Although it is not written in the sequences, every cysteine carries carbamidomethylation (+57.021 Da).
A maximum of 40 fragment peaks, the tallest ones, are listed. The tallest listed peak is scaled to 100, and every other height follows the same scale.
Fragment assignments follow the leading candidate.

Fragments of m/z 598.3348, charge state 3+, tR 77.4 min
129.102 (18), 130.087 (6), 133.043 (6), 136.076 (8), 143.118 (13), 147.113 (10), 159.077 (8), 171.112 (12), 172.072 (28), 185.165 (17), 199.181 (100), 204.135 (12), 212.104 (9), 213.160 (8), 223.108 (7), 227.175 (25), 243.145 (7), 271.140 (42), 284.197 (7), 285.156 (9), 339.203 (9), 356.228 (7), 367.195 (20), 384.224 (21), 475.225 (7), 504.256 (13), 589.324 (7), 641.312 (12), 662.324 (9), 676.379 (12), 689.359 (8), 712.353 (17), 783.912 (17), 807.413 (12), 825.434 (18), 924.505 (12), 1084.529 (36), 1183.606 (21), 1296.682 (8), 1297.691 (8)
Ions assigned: [(199.181, "a2"), (271.140, "internal-GNV"), (1084.529, "y9"), (172.072, "internal-GN"), (227.175, "b2"), (384.224, "internal-LGNV"), (1183.606, "y10"), (129.102, "y1-H2O"), (825.434, "y7"), (783.912, "y14(2+)"), (185.165, "internal-VL-CO"), (712.353, "y6"), (504.256, "y4"), (143.118, "internal-LG-CO"), (641.312, "y5"), (171.112, "internal-LG"), (924.505, "y8"), (204.135, "y2"), (147.113, "y1"), (285.156, "internal-LGN"), (1297.691, "y11 13C"), (213.160, "internal-VL"), (1296.682, "y11"), (284.197, "b3"), (130.087, "y1-NH3"), (133.043, "imm(C(cam))")]
Potential peptides: {"LLGNVLVCVLAHH(ox)FGK": "50%"}
Measured neutral mass: 1791.983 Da

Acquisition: Organism of origin: Homo sapiens. The proteins were cleaved with trypsin. Mass spectrometer used: Q Exactive HF.